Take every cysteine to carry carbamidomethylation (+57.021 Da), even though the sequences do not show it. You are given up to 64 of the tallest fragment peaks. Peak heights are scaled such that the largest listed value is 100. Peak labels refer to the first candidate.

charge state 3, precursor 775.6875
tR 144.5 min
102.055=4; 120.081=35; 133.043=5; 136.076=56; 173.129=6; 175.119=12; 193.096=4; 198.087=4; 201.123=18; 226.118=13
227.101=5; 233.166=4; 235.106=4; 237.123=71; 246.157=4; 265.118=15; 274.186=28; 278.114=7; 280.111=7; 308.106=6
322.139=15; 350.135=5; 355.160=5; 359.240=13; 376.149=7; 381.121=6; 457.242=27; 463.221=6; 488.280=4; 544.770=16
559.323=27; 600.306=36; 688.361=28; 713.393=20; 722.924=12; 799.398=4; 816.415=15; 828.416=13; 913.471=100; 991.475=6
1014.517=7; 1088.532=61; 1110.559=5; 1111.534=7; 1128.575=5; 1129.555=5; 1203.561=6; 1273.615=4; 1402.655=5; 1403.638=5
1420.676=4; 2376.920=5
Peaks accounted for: {"y1 +R": 175.119, "y2 +A": 246.157, "y3 +L": 359.240, "y4 +E": 488.280, "y5 +A": 559.323, "y6 +E": 688.361, "y7 +Q": 816.415, "y8 +P": 913.471, "y8++": 457.242, "y9 +T": 1014.517, "y10 +N": 1128.575, "y12 +EY": 1420.676, "b2 +TY": 265.118, "b3 +G": 322.139, "y7-NH3": 799.398, "y10-H2O": 1110.559, "y10-NH3": 1111.534, "y11-H2O": 1273.615, "y12-H2O": 1402.655, "y12-NH3": 1403.638, "a2": 237.123, "int PQ": 226.118, "int YN": 278.114, "int CF-CO": 280.111, "int CF": 308.106, "int PQE": 355.160, "int GYC": 381.121, "imm E": 102.055, "imm F": 120.081, "imm C(cam)": 133.043, "imm Y": 136.076}
Best hit: TYGYCFIEYNTPQEAELAR (0.99)
Mass error: -0.5 ppm
Matched intensity: 66%
Backbone bonds with an ion: 13 of 18
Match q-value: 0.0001

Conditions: The protein sample was treated with trypsin for digestion. Mass spectrometer: Q Exactive.